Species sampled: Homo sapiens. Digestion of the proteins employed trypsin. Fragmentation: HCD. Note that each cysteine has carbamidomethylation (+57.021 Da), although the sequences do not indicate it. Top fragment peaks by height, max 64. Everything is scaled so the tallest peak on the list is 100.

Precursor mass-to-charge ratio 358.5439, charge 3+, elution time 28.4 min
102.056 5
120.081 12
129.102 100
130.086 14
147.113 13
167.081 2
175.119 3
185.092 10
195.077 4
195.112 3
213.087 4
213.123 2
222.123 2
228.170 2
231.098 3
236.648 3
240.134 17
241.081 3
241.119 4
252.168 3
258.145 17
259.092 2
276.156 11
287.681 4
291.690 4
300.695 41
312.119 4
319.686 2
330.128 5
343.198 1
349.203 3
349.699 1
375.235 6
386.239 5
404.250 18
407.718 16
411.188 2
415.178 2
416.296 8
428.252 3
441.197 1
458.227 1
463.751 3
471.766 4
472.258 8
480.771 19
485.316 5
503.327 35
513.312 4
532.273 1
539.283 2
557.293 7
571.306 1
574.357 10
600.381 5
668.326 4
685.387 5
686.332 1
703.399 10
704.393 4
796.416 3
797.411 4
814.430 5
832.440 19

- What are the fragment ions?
  y1-H2O 129.102, y8^2+ 480.771, y7 832.440, y3 404.250, y2-H2O 258.145, y7-H2O^2+ 407.718, y1-NH3 130.086, y1 147.113, y2 276.156, y5 574.357, y6 703.399, y8-NH3^2+ 472.258, internal EEA 330.128, imm E 102.056, y3-H2O 386.239, y6-H2O 685.387, y7-H2O 814.430, internal EEA-H2O 312.119, y5^2+ 287.681, y8-H2O^2+ 471.766, internal EE-H2O 241.081, internal EE-CO 231.098, internal EAVK 428.252, internal VK 228.170, internal EE 259.092, internal KEEA 458.227, y6-H2O^2+ 343.198, b5 571.306

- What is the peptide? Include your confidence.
  IKEEAVKEK, 99%

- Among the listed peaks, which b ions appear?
  b5.

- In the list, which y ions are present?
  y1, y2, y3, y5, y6, y7 and y8.